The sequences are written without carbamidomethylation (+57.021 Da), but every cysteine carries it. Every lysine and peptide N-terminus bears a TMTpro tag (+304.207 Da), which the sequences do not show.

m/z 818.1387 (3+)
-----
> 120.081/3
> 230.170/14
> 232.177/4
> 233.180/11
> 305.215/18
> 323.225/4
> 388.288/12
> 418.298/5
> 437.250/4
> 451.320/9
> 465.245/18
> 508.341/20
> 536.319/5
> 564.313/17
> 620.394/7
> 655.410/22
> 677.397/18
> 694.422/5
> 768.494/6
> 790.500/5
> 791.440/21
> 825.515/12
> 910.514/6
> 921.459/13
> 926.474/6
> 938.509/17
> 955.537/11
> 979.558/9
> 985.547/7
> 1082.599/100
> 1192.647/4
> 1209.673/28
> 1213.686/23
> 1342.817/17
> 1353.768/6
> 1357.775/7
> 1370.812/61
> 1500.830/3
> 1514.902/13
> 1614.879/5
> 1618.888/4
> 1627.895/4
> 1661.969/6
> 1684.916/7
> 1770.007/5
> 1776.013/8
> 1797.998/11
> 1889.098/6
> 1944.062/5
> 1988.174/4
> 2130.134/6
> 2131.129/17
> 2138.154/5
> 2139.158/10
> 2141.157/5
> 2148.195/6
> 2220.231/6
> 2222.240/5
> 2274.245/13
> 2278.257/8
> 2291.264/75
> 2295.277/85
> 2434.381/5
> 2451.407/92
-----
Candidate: CVLNFKPCGLFGK (confidence 0.99)
PTMs: only the fixed ones
Calculated monoisotopic mass: 2451.3952 Da
Precursor mass error: -0.4 ppm
Matched intensity: 46%
Protein match: Oxysterol-binding protein-related protein 1 (Osbpl1a, Q8K4M9)
Location: 739-751
Species: Rattus norvegicus
Precursor neutral mass: 2451.394 Da
Residues whose order the peaks leave open: none
Ions assigned: 1082.599 = y7+ | 1370.812 = b6+ | 655.410 = y3+ | 791.440 = b4+ | 508.341 = y2+ | 677.397 = b3+ | 305.215 = tag ion | 465.245 = b1+ | 938.509 = b5+ | 1342.817 = a6+ | 564.313 = b2+ | 1514.902 = y8+ | 825.515 = y5+ | 1797.998 = b10+ | 451.320 = y1+ | 1776.013 = y10+ | 1684.916 = b9+ | 985.547 = y6+ | 910.514 = a5+ | 1889.098 = y11+ | 1661.969 = y9+ | 768.494 = y4+ | 536.319 = a2+ | 694.422 = int. NFK | 1770.007 = a10+ | 1627.895 = b8+ | 437.250 = a1+ | 1988.174 = y12+ | 120.081 = imm. F

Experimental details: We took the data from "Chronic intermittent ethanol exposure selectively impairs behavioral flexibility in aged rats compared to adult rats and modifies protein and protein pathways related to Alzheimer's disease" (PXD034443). The sample analysed here came from Rattus norvegicus. Experimental condition: material: hippocampus; time: aged (70 weeks old at start); tmt mix: ethanol gavage and water gavage rats; fraction: 6. Protein digestion was performed with trypsin. What were the spectra measured on? Q Exactive HF.